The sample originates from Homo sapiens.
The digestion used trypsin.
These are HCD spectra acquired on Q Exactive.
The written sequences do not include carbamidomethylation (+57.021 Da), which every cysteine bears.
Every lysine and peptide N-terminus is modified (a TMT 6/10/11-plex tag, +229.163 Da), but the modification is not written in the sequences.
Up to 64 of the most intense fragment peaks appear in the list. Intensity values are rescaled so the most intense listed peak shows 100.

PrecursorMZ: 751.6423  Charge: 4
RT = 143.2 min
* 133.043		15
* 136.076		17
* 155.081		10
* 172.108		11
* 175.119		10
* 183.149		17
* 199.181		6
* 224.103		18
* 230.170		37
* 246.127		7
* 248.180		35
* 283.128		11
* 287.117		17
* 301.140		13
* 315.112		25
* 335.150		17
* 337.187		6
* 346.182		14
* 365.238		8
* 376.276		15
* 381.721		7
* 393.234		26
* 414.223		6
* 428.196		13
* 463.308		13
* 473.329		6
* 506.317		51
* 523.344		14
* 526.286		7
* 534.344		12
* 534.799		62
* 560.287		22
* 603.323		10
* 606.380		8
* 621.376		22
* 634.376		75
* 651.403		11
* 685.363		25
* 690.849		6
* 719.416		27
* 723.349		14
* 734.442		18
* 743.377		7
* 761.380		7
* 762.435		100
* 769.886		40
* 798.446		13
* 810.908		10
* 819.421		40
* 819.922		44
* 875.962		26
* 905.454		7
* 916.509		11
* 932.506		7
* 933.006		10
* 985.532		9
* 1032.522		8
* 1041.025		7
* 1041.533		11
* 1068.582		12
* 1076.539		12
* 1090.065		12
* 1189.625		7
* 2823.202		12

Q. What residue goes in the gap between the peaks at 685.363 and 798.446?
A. A gap of 113.083 fits leucine or isoleucine (L/I), residue mass 113.084.

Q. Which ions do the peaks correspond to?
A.
y1 +R: 175.119
y3 +NG: 346.182
y6 +PLE: 685.363
y7 +L: 798.446
y9 +NR: 1068.582
y9^2+: 534.799
b1 +Y: 393.234
b2 +L: 506.317
b3 +Q: 634.376
b4 +Q: 762.435
b6 +PG: 916.509
b7 +C: 1076.539
b8 +L: 1189.625
y9-17^2+: 526.286
a1: 365.238
a3: 606.380
a4: 734.442
internal-PGC: 315.112
internal-PGCL: 428.196
imm(C(cam)): 133.043
imm(Y): 136.076
whole tag: 230.170

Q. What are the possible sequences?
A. YLQQPGCLLVGTNM[Oxidation]DNRLPLENGR
Estimated probability: 0.99
Other candidates: n/a

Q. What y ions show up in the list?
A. y1, y3, y6, y7 and y9.

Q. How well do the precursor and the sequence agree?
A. Error in ppm: +4.4 (calculated m/z 751.6390).

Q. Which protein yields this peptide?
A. Glycerol-3-phosphate phosphatase (PGP, A6NDG6), residues 187 to 210.